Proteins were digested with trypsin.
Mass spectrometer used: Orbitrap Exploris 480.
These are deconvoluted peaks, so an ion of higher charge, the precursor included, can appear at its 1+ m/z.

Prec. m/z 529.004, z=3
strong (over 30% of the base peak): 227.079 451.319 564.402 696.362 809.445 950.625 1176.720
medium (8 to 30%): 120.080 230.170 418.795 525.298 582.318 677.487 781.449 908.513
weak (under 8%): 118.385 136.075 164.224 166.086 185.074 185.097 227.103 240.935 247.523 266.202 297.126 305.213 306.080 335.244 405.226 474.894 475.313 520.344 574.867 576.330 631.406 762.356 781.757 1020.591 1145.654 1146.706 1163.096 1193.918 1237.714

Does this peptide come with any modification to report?
Yes. The peptide carries the following: a TMTpro tag on the N-terminus and a TMTpro tag on K9.

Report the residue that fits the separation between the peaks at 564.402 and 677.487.
That is a gap of 113.085, so it matches leucine or isoleucine (L/I) (residue mass 113.084).

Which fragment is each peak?
451.319: y1
564.402: y2
677.487: y3
525.298: b2
582.318: b3
696.362: b4
809.445: b5
908.513: b6
781.449: a5
136.075: imm(Y)
305.213: cleaved tag

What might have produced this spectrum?
[+304.2071]-GYGNLVIIK[+304.2071] [confident, 99%]

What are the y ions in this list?
y1, y2 and y3.